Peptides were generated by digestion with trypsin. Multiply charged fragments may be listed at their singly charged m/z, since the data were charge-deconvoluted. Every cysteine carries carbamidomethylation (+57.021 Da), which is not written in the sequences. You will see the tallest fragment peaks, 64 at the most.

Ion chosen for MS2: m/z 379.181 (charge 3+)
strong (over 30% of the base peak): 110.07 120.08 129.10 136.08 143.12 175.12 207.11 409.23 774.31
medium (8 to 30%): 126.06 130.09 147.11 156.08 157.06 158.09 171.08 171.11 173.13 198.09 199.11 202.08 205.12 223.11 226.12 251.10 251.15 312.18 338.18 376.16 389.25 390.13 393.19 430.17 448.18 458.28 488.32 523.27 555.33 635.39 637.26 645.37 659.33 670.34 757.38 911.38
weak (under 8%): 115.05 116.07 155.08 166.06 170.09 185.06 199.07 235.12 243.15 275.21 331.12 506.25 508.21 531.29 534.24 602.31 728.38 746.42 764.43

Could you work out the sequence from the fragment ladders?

With a charge of 3+, the precursor at m/z 379.181 amounts to 1134.521 Da as a neutral molecule.

Here is the y series, read from the C-terminus and starting from water plus a proton (19.018):
y1 175.12: +156.10 = R
y2 312.18: +137.06 = H
y3 409.23: +97.05 = P
y4 523.27: +114.04 = N
y5 670.34: +147.07 = F
y6 757.38: +87.04 = S
Taking the last y ion from MH+ leaves 378.15 = a gap, not read here

Putting the steps together: (378.15 Da)SFNPHR. This is not a full sequence.

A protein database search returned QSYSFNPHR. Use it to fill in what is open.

378.15 = QSY (calculated 378.154)
Whole peptide: calculated 1134.521 Da, measured 1134.521.

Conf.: almost certain, 99%
Assignments:
136.08: immonium Y
110.07: immonium H
120.08: immonium F
409.23: y3
175.12: y1
523.27: y4
312.18: y2
223.11: int SY-CO
205.12: y3^2+
198.09: b2-H2O
448.18: b4-H2O
757.38: y6
251.10: int SY
158.09: y1-NH3
670.34: y5
235.12: int PH
199.07: b2-NH3
506.25: y4-NH3